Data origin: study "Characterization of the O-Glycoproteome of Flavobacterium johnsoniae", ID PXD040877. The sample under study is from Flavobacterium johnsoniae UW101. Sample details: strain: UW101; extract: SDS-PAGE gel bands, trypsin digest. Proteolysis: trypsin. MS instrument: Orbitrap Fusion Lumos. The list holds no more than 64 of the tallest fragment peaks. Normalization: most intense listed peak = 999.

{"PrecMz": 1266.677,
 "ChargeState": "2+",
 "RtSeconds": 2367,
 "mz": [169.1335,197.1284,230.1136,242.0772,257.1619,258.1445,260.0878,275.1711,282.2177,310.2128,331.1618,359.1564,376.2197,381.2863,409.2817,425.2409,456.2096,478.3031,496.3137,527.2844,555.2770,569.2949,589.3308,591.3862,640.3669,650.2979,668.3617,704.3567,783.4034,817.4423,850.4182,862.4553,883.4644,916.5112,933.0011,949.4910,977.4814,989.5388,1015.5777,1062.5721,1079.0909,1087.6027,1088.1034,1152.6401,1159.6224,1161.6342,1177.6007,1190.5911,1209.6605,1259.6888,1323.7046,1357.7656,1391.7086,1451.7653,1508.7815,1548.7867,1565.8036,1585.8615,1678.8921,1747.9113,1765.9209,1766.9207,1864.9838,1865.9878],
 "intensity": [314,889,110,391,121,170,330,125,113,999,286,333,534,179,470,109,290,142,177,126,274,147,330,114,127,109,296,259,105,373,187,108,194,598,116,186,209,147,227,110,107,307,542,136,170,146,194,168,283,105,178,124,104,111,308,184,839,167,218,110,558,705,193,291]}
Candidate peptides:
1. DSGVPVIVSIGGQNGHVVLDNVTQK (high)
Modified residues: none
Chemical formula: C109H182N32O37
Calculated monoisotopic mass: 2531.3344 Da
Matched intensity: 80%
From protein: Chitinase ChiA (chiA, A5FB63)
Organism: Flavobacterium johnsoniae
Measured neutral mass: 2531.339 Da
Stretches of unproven order: D1-G3, Q13-G15, N21-V22, Q24-K25
Annotated peaks:
  169.1335 internal-VP-CO
  197.1284 internal-VP
  230.1136 internal-TQ
  242.0772 b3-H2O
  257.1619 y2-H2O
  258.1445 y2-NH3
  260.0878 b3
  275.1711 y2
  310.2128 internal-PVI
  331.1618 a4
  359.1564 b4
  376.2197 y3
  409.2817 internal-VPVI
  456.2096 b5
  496.3137 internal-PVIVS
  527.2844 a6
  555.2770 b6
  589.3308 y5
  640.3669 a7
  668.3617 b7
  704.3567 y6
  783.4034 y15++
  817.4423 y7
  883.4644 y17++
  916.5112 y8
  933.0011 y18++
  989.5388 y19++
  1015.5777 y9
  1079.0909 y21-NH3++
  1087.6027 y21++
  1088.1034 y21++ 13C
  1152.6401 y10
  1451.7653 y13
  1508.7815 y14
  1548.7867 y15-NH3
  1565.8036 y15
  1678.8921 y16
  1747.9113 y17-H2O
  1765.9209 y17
  1766.9207 y17 13C
  1864.9838 y18
  1865.9878 y18 13C